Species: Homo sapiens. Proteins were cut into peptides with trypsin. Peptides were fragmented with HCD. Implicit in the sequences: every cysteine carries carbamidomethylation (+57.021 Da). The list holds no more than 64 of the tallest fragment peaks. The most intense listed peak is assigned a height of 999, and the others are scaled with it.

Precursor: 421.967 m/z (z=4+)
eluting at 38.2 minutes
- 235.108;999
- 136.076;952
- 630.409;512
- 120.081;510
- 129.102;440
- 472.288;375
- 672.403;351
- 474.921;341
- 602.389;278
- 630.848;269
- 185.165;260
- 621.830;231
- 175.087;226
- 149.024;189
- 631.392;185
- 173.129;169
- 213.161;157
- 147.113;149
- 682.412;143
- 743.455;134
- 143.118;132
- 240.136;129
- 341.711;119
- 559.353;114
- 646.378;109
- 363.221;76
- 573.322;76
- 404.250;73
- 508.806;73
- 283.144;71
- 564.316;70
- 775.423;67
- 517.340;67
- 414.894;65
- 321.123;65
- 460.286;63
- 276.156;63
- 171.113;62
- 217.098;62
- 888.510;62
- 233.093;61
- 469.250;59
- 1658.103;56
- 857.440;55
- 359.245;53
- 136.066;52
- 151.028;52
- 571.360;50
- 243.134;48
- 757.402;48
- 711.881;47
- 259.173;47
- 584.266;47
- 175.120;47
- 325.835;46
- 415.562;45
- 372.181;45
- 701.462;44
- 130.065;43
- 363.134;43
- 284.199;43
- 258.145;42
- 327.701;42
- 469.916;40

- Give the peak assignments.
  120.08 imm(F), 129.10 y(1)-H2O, 136.08 imm(Y), 147.11 y(1), 235.11 a(2), 243.13 internal LE, 258.15 y(2)-H2O, 259.17 y(4)^2, 276.16 y(2), 372.18 internal LEE, 404.25 y(3), 474.92 y(11)^3, 508.81 y(8)^2, 517.34 y(4), 564.32 y(9)-H2O^2, 573.32 y(9)^2, 621.83 y(10)-NH3^2, 646.38 y(5), 711.88 y(11)^2, 757.40 y(6)-H2O, 775.42 y(6), 888.51 y(7)

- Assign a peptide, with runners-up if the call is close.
  DFYNEKLEEIKEK (0.99)

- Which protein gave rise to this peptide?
  Leucine-rich repeat-containing protein 49 (LRRC49, Q8IUZ0), residues 612 to 624.